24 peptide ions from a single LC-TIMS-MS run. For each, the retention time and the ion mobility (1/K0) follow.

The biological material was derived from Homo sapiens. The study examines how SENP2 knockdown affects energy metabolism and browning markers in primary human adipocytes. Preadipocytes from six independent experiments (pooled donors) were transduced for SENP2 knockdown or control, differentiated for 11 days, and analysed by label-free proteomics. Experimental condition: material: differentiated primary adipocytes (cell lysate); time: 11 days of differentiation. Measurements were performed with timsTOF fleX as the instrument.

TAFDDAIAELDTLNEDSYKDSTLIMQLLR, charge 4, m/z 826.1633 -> 1/K0 1.017, RT 80.9 min
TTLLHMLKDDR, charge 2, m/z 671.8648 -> 1/K0 0.966, RT 26.3 min
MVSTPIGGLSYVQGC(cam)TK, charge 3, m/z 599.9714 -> 1/K0 0.906, RT 40.3 min
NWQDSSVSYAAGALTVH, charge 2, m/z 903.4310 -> 1/K0 1.066, RT 46.3 min
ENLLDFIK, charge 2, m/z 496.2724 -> 1/K0 0.835, RT 61.1 min
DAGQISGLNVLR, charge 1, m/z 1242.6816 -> 1/K0 1.522, RT 37.7 min
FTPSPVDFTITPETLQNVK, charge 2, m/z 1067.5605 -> 1/K0 1.178, RT 61.1 min
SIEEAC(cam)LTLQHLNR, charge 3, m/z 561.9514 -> 1/K0 0.812, RT 33.4 min
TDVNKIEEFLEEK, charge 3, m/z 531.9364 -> 1/K0 0.776, RT 50.5 min
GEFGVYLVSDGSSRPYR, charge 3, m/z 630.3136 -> 1/K0 0.898, RT 37.3 min
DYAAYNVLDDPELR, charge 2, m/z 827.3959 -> 1/K0 1.027, RT 49.0 min
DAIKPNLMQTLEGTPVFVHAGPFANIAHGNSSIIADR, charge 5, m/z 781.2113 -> 1/K0 0.989, RT 70.6 min
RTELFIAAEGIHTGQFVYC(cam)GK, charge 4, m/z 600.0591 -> 1/K0 0.861, RT 44.7 min
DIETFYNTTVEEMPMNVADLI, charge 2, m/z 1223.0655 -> 1/K0 1.262, RT 81.1 min
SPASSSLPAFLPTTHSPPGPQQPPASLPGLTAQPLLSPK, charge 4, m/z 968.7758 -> 1/K0 1.093, RT 63.5 min
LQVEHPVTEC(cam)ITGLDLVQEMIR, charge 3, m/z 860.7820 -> 1/K0 0.953, RT 74.8 min
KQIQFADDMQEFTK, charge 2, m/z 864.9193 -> 1/K0 1.085, RT 36.0 min
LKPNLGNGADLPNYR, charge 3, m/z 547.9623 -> 1/K0 0.793, RT 23.5 min
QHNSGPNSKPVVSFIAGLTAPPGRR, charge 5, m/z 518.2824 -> 1/K0 0.832, RT 43.0 min
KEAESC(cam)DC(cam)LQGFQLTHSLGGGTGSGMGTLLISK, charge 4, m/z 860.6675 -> 1/K0 1.076, RT 51.7 min
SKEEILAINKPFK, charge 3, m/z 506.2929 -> 1/K0 0.794, RT 23.5 min
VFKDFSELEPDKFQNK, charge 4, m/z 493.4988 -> 1/K0 0.817, RT 34.2 min
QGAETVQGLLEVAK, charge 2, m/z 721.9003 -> 1/K0 0.970, RT 45.0 min
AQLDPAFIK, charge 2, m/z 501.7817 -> 1/K0 0.830, RT 29.8 min